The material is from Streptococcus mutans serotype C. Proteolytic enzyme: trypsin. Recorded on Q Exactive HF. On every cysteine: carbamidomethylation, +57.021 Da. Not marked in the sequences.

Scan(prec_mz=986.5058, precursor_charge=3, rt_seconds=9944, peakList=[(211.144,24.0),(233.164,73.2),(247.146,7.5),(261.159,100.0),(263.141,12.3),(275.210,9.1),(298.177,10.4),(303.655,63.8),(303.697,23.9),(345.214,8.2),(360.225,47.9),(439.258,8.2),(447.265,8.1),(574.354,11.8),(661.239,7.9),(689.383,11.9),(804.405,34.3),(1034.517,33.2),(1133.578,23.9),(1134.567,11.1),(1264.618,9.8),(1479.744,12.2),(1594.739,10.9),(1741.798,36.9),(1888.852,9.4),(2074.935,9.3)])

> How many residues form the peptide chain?
26 residues.

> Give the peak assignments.
275.210  y(2) +KK
574.354  y(5) +EAV
689.383  y(6) +D
804.405  y(7) +D
1034.517  y(9) +MV
1133.578  y(10) +V
1264.618  y(11) +M
1594.739  y(14) +DNT
1741.798  y(15) +F
1888.852  y(16) +F
2074.935  y(18) +DA
261.159  b(2) +LF
360.225  b(3) +V
233.164  a(2)
211.144  PI internal
298.177  LSP internal

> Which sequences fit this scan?
  LFVLSPIIDAFFDNTMVMVDDEAVKK: confident

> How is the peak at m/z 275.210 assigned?
m/z 275.210 corresponds to y(2), i.e. the last 2 residues (KK), charge 1+.